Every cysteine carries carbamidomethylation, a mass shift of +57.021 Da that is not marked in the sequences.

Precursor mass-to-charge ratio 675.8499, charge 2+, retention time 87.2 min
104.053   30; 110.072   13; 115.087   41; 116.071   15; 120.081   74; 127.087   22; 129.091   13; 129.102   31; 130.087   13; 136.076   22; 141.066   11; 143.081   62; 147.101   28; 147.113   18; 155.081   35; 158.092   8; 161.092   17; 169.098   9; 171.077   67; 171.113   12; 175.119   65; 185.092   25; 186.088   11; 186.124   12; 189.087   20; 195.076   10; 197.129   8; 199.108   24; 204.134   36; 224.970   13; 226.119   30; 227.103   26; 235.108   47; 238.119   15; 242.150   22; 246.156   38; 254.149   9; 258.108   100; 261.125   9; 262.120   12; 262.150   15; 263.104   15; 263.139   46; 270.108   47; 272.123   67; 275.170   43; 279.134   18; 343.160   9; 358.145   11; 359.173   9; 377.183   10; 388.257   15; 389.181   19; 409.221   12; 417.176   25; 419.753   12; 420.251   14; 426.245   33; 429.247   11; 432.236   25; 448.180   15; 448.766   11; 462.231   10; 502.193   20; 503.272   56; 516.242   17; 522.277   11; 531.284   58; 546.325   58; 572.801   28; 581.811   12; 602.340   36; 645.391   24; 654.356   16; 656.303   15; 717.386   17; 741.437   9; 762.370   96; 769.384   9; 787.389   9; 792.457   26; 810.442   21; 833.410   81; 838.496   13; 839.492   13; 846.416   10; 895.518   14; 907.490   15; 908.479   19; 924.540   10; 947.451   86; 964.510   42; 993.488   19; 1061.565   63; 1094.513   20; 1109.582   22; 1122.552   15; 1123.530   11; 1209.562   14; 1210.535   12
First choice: STTPGDFVGTIAGK (very high)
Modified residues: none
Monoisotopic mass: 1349.6827 Da
Intensity explained: 33%
Neutral mass: 1349.685 Da
Order not fixed by the main ion series: S1-T2, G9-T10
Interpreted peaks:
imm(F) 120.081
y(1)-H2O+ 129.102
y(1)-NH3+ 130.087
y(1)+ 147.113
a(2)+ 161.092
b(2)-H2O+ 171.077
y(2)-H2O+ 186.124
b(2)+ 189.087
y(2)+ 204.134
IAG internal 242.150
PGD internal 270.108
b(3)-H2O+ 272.123
y(3)+ 275.170
y(4)+ 388.257
PGDF internal 417.176
PGDFV internal 516.242
y(11)-H2O++ 522.277
y(11)++ 531.284
y(6)+ 546.325
y(12)-H2O++ 572.801
y(12)++ 581.811
y(7)+ 645.391
y(8)+ 792.457
y(9)+ 907.490
y(10)+ 964.510
y(11)+ 1061.565
Likely interfering peptide: AADFNACVAWAR (2+), giving b(2)+ 143.081, y(1)+ 175.119, y(2)+ 246.156, b(3)+ 258.108, y(3)+ 432.236, y(4)+ 503.272, y(5)+ 602.340, y(6)+ 762.370, y(7)+ 833.410, y(8)+ 947.451, y(9)+ 1094.513

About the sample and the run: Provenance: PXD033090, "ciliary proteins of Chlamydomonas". The sample was sourced from Chlamydomonas reinhardtii. Conditions of this sample: strain: 21gr (CC-1690, mt+); genotype: wild type; material: cilia. Proteins were cut into peptides with trypsin. The mass spectrometer used was Q Exactive HF, with HCD as the fragmentation method.